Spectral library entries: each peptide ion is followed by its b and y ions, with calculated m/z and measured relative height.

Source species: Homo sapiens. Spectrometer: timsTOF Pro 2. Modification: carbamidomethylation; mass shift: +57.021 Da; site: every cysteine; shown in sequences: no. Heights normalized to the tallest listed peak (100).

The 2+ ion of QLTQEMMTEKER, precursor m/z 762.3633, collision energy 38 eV
    mz 304.162 abund 62 "y2"
    mz 561.299 abund 93 "y4"
    mz 662.347 abund 58 "y5"
    mz 1053.470 abund 32 "y8"
    mz 1181.529 abund 100 "y9"
    mz 1220.565 abund 69 "b10"
    mz 1282.577 abund 8 "y10"

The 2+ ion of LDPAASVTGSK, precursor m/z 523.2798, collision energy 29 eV
    mz 392.214 abund 72 "y4"
    mz 578.314 abund 88 "y6"
    mz 649.352 abund 100 "y7"
    mz 720.389 abund 21 "y8"
    mz 817.441 abund 70 "y9"
    mz 932.468 abund 32 "y10"

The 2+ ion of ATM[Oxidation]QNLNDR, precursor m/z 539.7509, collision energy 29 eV
    mz 290.146 abund 16 "y2"
    mz 320.127 abund 19 "b3"
    mz 404.189 abund 83 "y3"
    mz 448.186 abund 32 "b4"
    mz 517.273 abund 99 "y4"
    mz 562.229 abund 20 "b5"
    mz 631.316 abund 100 "y5"
    mz 675.313 abund 21 "b6"
    mz 759.374 abund 99 "y6"
    mz 789.356 abund 10 "b7"
    mz 904.383 abund 11 "b8"
    mz 906.410 abund 96 "y7"
    mz 1007.457 abund 16 "y8"

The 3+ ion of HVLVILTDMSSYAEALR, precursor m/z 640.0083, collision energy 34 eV
    mz 237.135 abund 61 "b2"
    mz 350.219 abund 42 "b3"
    mz 359.240 abund 54 "y3"
    mz 449.287 abund 28 "b4"
    mz 488.283 abund 25 "y4"
    mz 559.320 abund 41 "y5"
    mz 562.371 abund 100 "b5"
    mz 675.455 abund 27 "b6"
    mz 722.383 abund 52 "y6"
    mz 776.503 abund 22 "b7"
    mz 809.415 abund 24 "y7"
    mz 891.530 abund 43 "b8"
    mz 896.447 abund 39 "y8"
    mz 1243.562 abund 35 "y11"
    mz 1356.646 abund 26 "y12"